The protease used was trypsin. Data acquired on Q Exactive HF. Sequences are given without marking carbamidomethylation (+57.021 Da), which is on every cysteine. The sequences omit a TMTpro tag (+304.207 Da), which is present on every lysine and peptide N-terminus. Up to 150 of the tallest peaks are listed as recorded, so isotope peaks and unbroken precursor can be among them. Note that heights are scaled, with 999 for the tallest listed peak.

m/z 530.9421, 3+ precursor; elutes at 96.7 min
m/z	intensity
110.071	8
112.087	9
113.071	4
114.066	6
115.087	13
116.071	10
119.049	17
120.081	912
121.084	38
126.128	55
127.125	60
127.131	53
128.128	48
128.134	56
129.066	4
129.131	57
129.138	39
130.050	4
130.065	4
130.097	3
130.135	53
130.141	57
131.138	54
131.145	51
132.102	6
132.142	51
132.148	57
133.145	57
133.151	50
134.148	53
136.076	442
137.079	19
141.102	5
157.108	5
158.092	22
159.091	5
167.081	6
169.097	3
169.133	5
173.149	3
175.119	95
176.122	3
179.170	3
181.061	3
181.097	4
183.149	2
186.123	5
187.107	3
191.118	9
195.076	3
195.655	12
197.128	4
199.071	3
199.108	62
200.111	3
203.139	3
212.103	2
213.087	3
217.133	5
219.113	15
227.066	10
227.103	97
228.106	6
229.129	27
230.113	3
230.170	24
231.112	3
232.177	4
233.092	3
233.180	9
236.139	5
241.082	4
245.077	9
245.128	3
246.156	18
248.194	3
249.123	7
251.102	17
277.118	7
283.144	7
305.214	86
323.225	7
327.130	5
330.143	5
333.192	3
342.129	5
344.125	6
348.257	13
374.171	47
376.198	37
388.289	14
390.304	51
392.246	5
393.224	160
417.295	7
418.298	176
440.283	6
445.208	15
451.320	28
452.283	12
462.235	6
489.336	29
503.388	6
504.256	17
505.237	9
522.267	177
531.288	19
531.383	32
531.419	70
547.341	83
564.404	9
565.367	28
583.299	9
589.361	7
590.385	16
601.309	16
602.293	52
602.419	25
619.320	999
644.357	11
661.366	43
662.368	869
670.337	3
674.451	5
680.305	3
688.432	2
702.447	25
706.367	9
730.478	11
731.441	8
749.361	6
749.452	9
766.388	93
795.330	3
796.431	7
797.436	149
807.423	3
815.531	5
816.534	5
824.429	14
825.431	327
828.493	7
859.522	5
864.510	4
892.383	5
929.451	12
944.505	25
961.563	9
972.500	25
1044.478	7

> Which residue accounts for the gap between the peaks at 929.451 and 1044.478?
Difference 115.027, in line with aspartate (D) (residue mass 115.027).

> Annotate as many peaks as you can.
112.09 = immonium R-NH3, 120.08 = immonium F, 121.08 = immonium F 13C, 126.13 = tag reporter, 127.13 = tag reporter, 127.13 = tag reporter, 128.13 = tag reporter, 128.13 = tag reporter, 129.13 = tag reporter, 129.14 = tag reporter, 130.14 = tag reporter, 130.14 = tag reporter, 131.14 = tag reporter, 131.15 = tag reporter, 132.14 = tag reporter, 132.15 = tag reporter, 133.15 = tag reporter, 133.15 = tag reporter, 134.15 = tag reporter, 136.08 = immonium Y, 137.08 = immonium Y 13C, 157.11 = y1-H2O, 158.09 = y1-NH3, 175.12 = y1, 176.12 = y1 13C, 191.12 = int(FA-CO), 199.11 = int(PE-CO), 200.11 = int(PE-CO) 13C, 217.13 = int(FP-CO), 219.11 = int(FA), 227.07 = int(ED-H2O), 227.10 = int(PE), 228.11 = int(PE) 13C, 229.13 = y2-NH3, 245.08 = int(ED), 245.13 = int(FP), 246.16 = y2, 249.12 = int(EF-CO), 277.12 = int(EF), 305.21 = intact tag, 374.17 = int(FPE), 376.20 = y3-NH3, 390.30 = a1, 393.22 = y3, 418.30 = b1, 445.21 = int(PEFA), 504.26 = y4-H2O, 505.24 = y4-NH3, 522.27 = y4, 547.34 = b2, 601.31 = y5-H2O, 602.29 = y5-NH3, 619.32 = y5, 644.36 = b3-H2O, 662.37 = b3, 749.36 = y6-NH3, 766.39 = y6, 797.44 = a4, 807.42 = b4-H2O, 825.43 = b4, 929.45 = y7, 944.51 = a5, 972.50 = b5, 1044.48 = y8

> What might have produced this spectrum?
IEDYFPEFAR
Certainty: high

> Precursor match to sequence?
With a calculated m/z of 530.9423, the error comes to -0.4 ppm.

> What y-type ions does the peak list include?
y1, y2, y3, y4, y5, y6, y7 and y8.

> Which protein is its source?
Guanine nucleotide-binding protein G(s) subunit alpha isoforms XLas (Gnas, Q63803), residues 1058 to 1067; number of other genes with the same peptide: 2.